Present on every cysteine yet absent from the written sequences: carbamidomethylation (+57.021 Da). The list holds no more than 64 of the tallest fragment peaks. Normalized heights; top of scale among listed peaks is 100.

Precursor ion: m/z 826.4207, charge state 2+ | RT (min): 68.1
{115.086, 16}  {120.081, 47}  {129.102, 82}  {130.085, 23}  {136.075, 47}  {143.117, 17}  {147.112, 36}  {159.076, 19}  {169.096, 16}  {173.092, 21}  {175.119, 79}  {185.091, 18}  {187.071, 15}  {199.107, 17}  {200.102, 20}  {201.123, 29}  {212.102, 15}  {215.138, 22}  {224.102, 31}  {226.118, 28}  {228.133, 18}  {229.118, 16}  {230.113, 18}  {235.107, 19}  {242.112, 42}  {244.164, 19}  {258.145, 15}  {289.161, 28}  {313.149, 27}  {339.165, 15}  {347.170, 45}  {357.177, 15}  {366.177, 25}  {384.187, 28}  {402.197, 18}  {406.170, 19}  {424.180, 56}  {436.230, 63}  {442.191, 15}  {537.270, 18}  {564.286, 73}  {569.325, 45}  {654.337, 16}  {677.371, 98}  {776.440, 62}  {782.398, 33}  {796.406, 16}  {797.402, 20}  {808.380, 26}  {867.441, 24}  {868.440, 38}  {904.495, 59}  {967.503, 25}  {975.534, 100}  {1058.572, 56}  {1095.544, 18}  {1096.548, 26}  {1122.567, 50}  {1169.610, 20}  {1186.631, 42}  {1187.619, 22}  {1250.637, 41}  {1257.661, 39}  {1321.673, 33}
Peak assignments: 120.081 immonium F, 159.076 b(2), 173.092 int(TA), 175.119 y(1), 200.102 int(AQ), 228.133 int(QV), 242.112 b(3)-H2O, 289.161 y(2), 313.149 b(4)-H2O, 384.187 b(5)-H2O, 402.197 b(5), 436.230 y(3), 564.286 y(4), 677.371 y(5), 776.440 y(6), 904.495 y(7), 975.534 y(8), 1058.572 y(9)-CH4SO, 1122.567 y(9), 1186.631 y(10)-CH4SO, 1250.637 y(10), 1257.661 y(11)-CH4SO, 1321.673 y(11)
Best candidate: GTTAAQM[+15.9949]AQVLQFNR (confidence 0.90)
Chemical formula: C69H114N22O23S; Precursor error: +7.3 ppm; Bonds covered: 12 of 14; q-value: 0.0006; Protein: Serpin B10 (SERPINB10, P48595); Location: 48-62; Protein's organism: Homo sapiens; Stretches of unproven order: G1-T2, T3-A4

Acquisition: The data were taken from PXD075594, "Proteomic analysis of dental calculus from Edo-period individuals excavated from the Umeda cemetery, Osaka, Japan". Taxon: Homo sapiens. Recorded for this sample: material: dental calculus (archaeological). Enzyme: trypsin. MS/MS on Q Exactive Plus, fragmentation by HCD.